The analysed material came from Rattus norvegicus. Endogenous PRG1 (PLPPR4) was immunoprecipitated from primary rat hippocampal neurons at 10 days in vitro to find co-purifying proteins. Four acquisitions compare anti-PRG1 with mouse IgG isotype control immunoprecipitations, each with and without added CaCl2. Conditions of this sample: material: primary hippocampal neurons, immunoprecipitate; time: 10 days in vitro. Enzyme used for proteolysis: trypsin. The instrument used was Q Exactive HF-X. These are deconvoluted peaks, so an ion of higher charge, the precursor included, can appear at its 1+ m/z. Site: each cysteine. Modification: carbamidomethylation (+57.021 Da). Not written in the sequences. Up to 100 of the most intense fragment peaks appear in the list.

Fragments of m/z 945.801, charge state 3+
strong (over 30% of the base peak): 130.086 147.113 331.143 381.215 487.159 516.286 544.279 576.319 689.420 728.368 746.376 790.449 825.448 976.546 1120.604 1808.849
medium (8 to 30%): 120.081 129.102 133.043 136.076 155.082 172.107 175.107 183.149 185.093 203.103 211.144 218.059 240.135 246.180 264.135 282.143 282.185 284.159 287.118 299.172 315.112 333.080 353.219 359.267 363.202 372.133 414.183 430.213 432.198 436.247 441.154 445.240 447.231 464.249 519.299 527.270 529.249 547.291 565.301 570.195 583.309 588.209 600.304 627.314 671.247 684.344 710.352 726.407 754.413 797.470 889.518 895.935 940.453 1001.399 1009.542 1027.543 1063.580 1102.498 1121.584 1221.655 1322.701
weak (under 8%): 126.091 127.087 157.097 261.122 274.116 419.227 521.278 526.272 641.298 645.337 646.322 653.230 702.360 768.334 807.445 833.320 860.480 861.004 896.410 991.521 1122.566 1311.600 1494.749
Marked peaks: 147.113 (y1), 246.180 (y2), 359.267 (y3), 519.299 (y4), 576.319 (y5), 790.449 (y7), 889.518 (y8), 976.546 (y9), 1063.580 (y10), 1120.604 (y11), 1221.655 (y12), 1322.701 (y13), 1494.749 (y15), 1808.849 (y18), 940.453 (y19++), 203.103 (b2), 583.309 (b6), 746.376 (b7), 1027.543 (b10), 129.102 (y1-H2O), 130.086 (y1-NH3), 710.352 (y14-H2O++), 895.935 (y18-H2O++), 896.410 (y18-NH3++), 185.093 (b2-H2O), 282.143 (b3-H2O), 565.301 (b6-H2O), 728.368 (b7-H2O), 1009.542 (b10-H2O), 175.107 (a2), 127.087 (int PG-CO), 155.082 (int PG), 183.149 (int PL-CO), 211.144 (int PL), 218.059 (int GC), 261.122 (int YP), 284.159 (int PSV), 315.112 (int PGC), 331.143 (int LGC), 372.133 (int PGCG), 381.215 (int PPSV), 430.213 (int GCLV), 487.159 (int PGCGD), 544.279 (int PPSVY), 588.209 (int PGCGDT), 133.043 (C(cam) immonium), 136.076 (Y immonium)
First choice: TTPPSVYPLAPGCGDTTGSSVTLGCLVK (0.99)
Mods: only the fixed ones | Monoisotopic mass: 2834.3830 Da | Precursor neutral mass: 2834.381 Da | Order taken from the database: P3-V6, P8-L9, P11-C13, G14-D15, T22-L23